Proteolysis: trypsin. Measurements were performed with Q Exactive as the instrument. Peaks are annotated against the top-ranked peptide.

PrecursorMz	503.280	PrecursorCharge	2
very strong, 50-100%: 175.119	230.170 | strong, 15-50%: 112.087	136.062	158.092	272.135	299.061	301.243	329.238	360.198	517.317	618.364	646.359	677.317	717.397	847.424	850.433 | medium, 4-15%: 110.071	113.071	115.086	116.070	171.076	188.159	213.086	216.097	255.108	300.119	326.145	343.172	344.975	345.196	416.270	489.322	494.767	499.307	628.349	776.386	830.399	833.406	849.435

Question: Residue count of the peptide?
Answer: Residues: 7.

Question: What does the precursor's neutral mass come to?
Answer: 1004.545 Da, from (m/z − 1.00728) × 2.

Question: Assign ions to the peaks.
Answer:
175.12	y1
360.20	y3
677.32	y6
329.24	b1
416.27	b2
517.32	b3
646.36	b4
717.40	b5
158.09	y1-NH3
272.14	y2-NH3
343.17	y3-NH3
499.31	b3-H2O
628.35	b4-H2O
301.24	a1
489.32	a3
618.36	a4
494.77	precursor-NH3^2
112.09	R-NH3 immonium
230.17	tag ion

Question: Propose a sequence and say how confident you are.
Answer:
#1 (tmt)-VSTEANR (0.99)

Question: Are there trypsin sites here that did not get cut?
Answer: Zero.

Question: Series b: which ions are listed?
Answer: b1, b2, b3, b4 and b5.

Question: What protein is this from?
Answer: Protein XRP2 (RP2, O75695), residues 212 to 218.

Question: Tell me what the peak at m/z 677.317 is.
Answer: The peak at m/z 677.317 is y6: the last 6 residues (STEANR), charge 1+.